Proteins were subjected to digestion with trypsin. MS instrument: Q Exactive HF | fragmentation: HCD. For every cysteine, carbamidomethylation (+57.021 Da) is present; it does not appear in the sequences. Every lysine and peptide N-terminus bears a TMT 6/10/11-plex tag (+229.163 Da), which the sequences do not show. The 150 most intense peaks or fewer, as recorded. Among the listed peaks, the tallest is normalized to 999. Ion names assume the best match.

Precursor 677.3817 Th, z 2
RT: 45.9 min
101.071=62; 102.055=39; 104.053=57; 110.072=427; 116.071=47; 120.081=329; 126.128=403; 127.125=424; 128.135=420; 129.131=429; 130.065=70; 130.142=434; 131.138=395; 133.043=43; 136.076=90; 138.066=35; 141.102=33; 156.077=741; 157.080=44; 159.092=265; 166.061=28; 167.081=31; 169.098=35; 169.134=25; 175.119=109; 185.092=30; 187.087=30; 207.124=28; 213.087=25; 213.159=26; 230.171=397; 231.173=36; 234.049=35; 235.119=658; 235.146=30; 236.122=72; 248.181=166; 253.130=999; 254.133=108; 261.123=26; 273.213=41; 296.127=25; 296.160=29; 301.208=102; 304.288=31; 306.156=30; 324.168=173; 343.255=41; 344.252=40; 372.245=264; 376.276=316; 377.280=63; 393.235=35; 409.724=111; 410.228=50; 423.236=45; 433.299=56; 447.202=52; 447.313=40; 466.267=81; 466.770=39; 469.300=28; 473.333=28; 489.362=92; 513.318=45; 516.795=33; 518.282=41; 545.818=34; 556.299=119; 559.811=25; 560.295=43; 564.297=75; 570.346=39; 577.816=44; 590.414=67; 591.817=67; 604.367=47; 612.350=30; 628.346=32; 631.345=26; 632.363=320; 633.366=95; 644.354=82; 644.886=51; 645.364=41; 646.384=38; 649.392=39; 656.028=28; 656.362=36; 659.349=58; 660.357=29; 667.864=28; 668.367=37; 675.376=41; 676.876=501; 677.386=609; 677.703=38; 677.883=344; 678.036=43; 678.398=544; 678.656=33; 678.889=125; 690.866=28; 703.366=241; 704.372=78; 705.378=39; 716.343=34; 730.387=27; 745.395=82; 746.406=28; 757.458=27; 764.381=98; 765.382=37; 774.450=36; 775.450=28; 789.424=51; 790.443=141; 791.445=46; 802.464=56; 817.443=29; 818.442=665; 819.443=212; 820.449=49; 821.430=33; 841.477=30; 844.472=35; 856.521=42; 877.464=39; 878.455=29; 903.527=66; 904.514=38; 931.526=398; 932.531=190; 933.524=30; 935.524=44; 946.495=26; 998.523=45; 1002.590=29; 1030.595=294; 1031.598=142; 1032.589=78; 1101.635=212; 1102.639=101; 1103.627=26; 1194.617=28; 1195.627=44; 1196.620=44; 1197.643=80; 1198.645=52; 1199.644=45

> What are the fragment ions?
156.08	y1
253.13	y2
324.17	y3
423.24	y4
301.21	b1
372.25	b2
469.30	b3
632.36	b4
818.44	b5
931.53	b6
1030.60	b7
1101.64	b8
138.07	y1-H2O
235.12	y2-H2O
306.16	y3-H2O
273.21	a1
344.25	a2
604.37	a4
790.44	a5
903.53	a6
677.39	p^2
141.10	int. AP-CO
169.10	int. AP
213.16	int. IV
261.12	int. PY
447.20	int. PYW
110.07	imm(H)
136.08	imm(Y)
159.09	imm(W)
230.17	cleaved tag
126.13	tag reporter
127.13	tag reporter
128.14	tag reporter
129.13	tag reporter
130.14	tag reporter
131.14	tag reporter
157.08	y1 13C
231.17	cleaved tag 13C
236.12	y2-H2O 13C
254.13	y2 13C
633.37	b4 13C
677.88	p^2 13C
791.45	a5 13C
819.44	b5 13C
820.45	b5 13C2
932.53	b6 13C
1031.60	b7 13C
1102.64	b8 13C

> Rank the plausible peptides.
AAPYWIVAPH 99%

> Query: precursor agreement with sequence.
The calculated m/z equals 677.3795; accordingly, the error equals +3.3 ppm.